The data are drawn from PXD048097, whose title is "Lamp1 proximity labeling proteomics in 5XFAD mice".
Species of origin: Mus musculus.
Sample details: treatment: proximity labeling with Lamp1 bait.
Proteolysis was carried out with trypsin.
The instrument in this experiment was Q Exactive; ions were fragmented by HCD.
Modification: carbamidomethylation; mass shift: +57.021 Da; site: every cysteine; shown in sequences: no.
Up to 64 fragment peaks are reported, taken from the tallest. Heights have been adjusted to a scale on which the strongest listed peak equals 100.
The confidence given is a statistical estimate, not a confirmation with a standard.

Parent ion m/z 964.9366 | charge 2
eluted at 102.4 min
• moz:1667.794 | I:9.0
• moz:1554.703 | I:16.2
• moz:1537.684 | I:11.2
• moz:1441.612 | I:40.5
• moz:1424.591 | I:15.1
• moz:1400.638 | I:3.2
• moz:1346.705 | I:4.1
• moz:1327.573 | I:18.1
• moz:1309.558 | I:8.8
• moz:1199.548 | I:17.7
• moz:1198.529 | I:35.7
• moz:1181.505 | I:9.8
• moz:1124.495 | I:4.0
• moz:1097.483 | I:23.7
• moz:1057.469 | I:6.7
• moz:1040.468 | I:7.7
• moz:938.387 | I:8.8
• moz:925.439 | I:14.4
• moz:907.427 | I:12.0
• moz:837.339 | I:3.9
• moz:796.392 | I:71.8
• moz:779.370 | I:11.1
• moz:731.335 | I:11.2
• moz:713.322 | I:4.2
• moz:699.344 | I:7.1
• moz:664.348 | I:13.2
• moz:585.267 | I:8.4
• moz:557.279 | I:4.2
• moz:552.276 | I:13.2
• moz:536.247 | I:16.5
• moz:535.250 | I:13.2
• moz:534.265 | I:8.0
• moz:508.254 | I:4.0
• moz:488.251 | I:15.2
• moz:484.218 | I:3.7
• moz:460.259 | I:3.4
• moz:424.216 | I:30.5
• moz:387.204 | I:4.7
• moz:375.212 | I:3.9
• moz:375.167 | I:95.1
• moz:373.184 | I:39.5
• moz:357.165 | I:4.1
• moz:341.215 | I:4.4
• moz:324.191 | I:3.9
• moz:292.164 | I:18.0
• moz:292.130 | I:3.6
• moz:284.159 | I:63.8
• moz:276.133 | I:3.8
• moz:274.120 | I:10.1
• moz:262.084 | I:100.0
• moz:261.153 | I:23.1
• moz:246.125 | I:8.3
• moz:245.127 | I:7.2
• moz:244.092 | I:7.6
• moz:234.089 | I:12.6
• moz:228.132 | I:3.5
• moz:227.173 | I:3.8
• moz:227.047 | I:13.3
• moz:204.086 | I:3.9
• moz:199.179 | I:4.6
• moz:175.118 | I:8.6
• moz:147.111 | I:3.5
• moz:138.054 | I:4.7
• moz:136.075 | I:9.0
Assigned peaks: 261.15 y(2); 424.22 y(3); 552.28 y(4); 699.34 y(5); 796.39 y(6); 925.44 y(7); 1040.47 y(8); 1097.48 y(9); 1198.53 y(10); 1327.57 y(11); 1441.61 y(12); 1554.70 y(13); 1667.79 y(14); 262.08 b(2); 375.17 b(3); 488.25 b(4); 731.34 b(6); 534.27 y(4)-18; 535.25 y(4)-17; 779.37 y(6)-17; 907.43 y(7)-18; 1181.51 y(10)-17; 1309.56 y(11)-18; 1424.59 y(12)-17; 1537.68 y(13)-17; 585.27 b(5)-17; 713.32 b(6)-18; 234.09 a(2); 460.26 a(4); 199.18 internal LL-28; 227.17 internal LL; 228.13 internal LN; 244.09 internal NE; 245.13 internal PF; 246.13 internal CL-28; 274.12 internal CL; 276.13 internal FQ; 292.13 internal QY; 292.16 internal YK; 341.22 internal LLN; 373.18 internal PFQ; 387.20 internal CLL; 536.25 internal PFQY; 136.08 Imm-Y
Call: TCLLNETGDEPFQYKN 99%
Backbone bonds with an ion: 13 of 15
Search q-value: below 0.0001
Observed mass: 1927.859 Da